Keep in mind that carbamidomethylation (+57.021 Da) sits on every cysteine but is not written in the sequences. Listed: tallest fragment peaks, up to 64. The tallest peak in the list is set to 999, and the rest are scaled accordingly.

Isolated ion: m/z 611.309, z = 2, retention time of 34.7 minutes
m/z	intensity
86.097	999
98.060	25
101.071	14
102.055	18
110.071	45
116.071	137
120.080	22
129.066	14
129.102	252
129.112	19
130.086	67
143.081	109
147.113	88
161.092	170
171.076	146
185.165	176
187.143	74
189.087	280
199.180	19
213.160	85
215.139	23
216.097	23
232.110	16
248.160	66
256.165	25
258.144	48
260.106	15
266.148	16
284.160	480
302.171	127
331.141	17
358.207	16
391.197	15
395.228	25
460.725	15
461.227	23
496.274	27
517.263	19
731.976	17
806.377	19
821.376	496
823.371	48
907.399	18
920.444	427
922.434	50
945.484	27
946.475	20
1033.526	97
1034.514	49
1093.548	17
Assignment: STLVGH(+15.99)DTFTK (fair, 70%)
Neutral mass: 1220.603 Da
Assigned peaks:
86.097	999	imm L/I
98.060	25	unassigned
101.071	14	unassigned
102.055	18	unassigned
110.071	45	imm H
116.071	137	unassigned
120.080	22	imm F
129.066	14	unassigned
129.102	252	y1-H2O
129.112	19	unassigned
130.086	67	y1-NH3
143.081	109	unassigned
147.113	88	y1
161.092	170	a2
171.076	146	b2-H2O
185.165	176	internal LV-CO
187.143	74	internal TL-CO
189.087	280	b2
199.180	19	unassigned
213.160	85	internal LV
215.139	23	internal TL
216.097	23	unassigned
232.110	16	unassigned
248.160	66	y2
256.165	25	unassigned
258.144	48	unassigned
260.106	15	unassigned
266.148	16	unassigned
284.160	480	b3-H2O
302.171	127	b3
331.141	17	unassigned
358.207	16	unassigned
391.197	15	unassigned
395.228	25	y3
460.725	15	y8²⁺
461.227	23	unassigned
496.274	27	y4
517.263	19	y9²⁺
731.976	17	unassigned
806.377	19	unassigned
821.376	496	y7
823.371	48	unassigned
907.399	18	unassigned
920.444	427	y8
922.434	50	unassigned
945.484	27	unassigned
946.475	20	unassigned
1033.526	97	y9
1034.514	49	unassigned
1093.548	17	unassigned

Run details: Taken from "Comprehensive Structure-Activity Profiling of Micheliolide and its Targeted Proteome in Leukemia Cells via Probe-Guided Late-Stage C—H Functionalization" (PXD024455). Taxonomy: Homo sapiens. Conditions of this sample: strain: M9-ENL1; material: cell lysate; extract: neutravidin pull-down with biotinylated micheliolide probe. Enzymatic digestion was performed using trypsin. MS/MS on Q Exactive Plus, fragmentation by HCD.